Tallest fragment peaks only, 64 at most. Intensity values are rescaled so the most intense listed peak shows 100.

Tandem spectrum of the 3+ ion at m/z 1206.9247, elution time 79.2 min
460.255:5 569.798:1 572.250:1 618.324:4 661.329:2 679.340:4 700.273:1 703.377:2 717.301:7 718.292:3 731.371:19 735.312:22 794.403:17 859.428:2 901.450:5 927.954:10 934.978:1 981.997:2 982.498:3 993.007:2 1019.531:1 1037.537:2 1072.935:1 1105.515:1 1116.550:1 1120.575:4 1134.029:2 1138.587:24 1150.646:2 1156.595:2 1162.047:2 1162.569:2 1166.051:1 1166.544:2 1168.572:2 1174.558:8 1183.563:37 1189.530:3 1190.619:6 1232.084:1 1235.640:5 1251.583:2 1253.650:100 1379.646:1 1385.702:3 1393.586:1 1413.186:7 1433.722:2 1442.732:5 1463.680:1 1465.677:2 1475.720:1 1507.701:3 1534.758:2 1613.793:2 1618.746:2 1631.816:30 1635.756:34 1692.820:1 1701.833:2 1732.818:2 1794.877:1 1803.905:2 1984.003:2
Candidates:
1. TAPNGMYPPPPQQQQPPPPADGVPPPPAPGPPASATP (confidence 90%)
Formula: C164H244N42O49S | Explained intensity: 55% | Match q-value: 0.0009 | Cleavage: one end was not made by the enzyme | Residues whose order the peaks leave open: T1-M6, P8-Q12, P17-V23, P25-A28, P29-P37
Peak assignments:
794.403 y9
1156.595 y13
1253.650 y14
1984.003 y22
572.250 b6
735.312 b7
1251.583 b12
1379.646 b13
1507.701 b14
1635.756 b15
1732.818 b16
679.340 y8-H2O
1138.587 y13-H2O
1235.640 y14-H2O
717.301 b7-H2O
718.292 b7-NH3
1105.515 b11-H2O
1618.746 b15-NH3
460.255 int PPPPA

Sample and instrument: Source organism: Mus musculus. Recorded for this sample: strain: mouse embryonic stem cells; material: nuclear extract; treatment: DSSO cross-linking; extract: anti-ARID1A immunoprecipitation, high-pH reversed-phase fractionated. Digested with trypsin. Note that the data were acquired on Orbitrap Fusion Lumos with CID fragmentation.